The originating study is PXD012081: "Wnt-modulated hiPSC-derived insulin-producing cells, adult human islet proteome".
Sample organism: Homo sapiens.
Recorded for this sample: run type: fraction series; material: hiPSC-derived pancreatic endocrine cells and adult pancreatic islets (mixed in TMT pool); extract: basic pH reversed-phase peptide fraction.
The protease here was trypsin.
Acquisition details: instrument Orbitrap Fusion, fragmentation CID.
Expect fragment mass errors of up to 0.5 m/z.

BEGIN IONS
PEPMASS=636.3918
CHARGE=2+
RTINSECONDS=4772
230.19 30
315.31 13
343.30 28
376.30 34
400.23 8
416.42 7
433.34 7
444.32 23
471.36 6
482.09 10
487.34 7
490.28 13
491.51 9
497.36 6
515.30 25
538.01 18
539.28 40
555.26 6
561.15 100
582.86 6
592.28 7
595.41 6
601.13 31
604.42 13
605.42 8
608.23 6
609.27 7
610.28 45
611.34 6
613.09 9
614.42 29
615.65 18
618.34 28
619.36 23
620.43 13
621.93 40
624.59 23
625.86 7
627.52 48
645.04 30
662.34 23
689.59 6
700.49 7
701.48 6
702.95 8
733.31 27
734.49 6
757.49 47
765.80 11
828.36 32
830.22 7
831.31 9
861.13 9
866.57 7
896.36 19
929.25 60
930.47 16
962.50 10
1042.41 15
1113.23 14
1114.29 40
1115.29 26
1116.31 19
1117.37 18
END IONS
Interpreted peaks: 376.30 [y1 +K(+229.16)]; 539.28 [y2 +Y]; 610.28 [y3 +A]; 757.49 [y4 +F]; 828.36 [y5 +A]; 929.25 [y6 +T]; 343.30 [b1 +(+229.16)-L]; 444.32 [b2 +T]; 515.30 [b3 +A]; 662.34 [b4 +F]; 733.31 [b5 +A]; 896.36 [b6 +Y]; 592.28 [y3-H2O]; 497.36 [b3-H2O]; 315.31 [a1]; 416.42 [a2]; 487.34 [a3]; 627.52 [prec-H2O²⁺]; 611.34 [y3 13C]; 734.49 [b5 13C]
Proposed peptide: (+229.16)-LTAFAYK(+229.16)
Reliability: 0.99
Formula: C56[13C]8H100N10[15N]2O14
Calculated mass: 1270.7691 Da
Cleavages seen: 6 of 6
Protein's organism: Homo sapiens
Precursor neutral mass: 1270.769 Da